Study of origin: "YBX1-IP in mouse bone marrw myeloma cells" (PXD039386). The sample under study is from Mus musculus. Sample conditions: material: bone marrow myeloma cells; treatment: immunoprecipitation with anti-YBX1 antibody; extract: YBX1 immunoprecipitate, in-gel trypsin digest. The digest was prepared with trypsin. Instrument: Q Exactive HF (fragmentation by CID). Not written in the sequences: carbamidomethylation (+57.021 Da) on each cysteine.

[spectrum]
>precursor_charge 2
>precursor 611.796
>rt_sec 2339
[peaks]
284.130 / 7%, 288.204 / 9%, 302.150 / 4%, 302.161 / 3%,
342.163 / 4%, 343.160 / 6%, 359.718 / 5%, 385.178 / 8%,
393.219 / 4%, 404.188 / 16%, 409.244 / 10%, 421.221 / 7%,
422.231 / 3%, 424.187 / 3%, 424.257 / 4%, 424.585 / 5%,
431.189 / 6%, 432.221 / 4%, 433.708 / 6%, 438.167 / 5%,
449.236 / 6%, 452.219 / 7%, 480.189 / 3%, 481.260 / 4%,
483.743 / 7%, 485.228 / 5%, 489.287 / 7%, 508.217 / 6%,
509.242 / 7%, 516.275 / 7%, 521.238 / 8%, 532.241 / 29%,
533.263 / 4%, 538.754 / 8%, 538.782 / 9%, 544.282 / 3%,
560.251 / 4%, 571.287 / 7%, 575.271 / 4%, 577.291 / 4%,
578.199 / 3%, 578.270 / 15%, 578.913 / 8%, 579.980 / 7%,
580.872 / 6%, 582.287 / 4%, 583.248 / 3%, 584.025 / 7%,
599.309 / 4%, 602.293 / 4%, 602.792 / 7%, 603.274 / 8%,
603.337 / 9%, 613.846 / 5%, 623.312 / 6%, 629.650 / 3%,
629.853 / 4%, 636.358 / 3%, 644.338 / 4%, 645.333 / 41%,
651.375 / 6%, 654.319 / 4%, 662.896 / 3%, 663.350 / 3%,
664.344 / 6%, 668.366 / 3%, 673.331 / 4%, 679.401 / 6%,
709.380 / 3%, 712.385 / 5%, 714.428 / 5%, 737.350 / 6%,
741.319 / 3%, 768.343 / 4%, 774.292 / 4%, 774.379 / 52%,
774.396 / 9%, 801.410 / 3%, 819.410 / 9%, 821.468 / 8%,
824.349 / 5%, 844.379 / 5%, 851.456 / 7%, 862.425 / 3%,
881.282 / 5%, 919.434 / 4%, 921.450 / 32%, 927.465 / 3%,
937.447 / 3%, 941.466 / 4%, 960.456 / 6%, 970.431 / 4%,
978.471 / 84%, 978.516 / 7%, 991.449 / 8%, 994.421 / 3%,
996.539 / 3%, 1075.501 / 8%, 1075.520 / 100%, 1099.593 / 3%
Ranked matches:
#1 FPGFELQGDGR (very high)
Modifications: none
Molecular formula: C55H79N15O17
Explained intensity: 50%
Cleavages seen: 8 of 10
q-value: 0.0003
Species: Mus musculus
Specificity: one end was not made by the enzyme
Order taken from the database: G8-D9, G10-R11
Identified fragments: 302.150 = b3 | 404.188 = y4 | 452.219 = y8-H2O^2 | 532.241 = y5 | 544.282 = internal-PGFEL | 560.251 = b5-H2O | 578.270 = b5 | 602.792 = prec-H2O^2 | 603.274 = prec-NH3^2 | 645.333 = y6 | 673.331 = b6-H2O | 774.379 = y7 | 819.410 = b7 | 921.450 = y8 | 960.456 = y9-H2O | 978.471 = y9 | 991.449 = b9 | 1075.520 = y10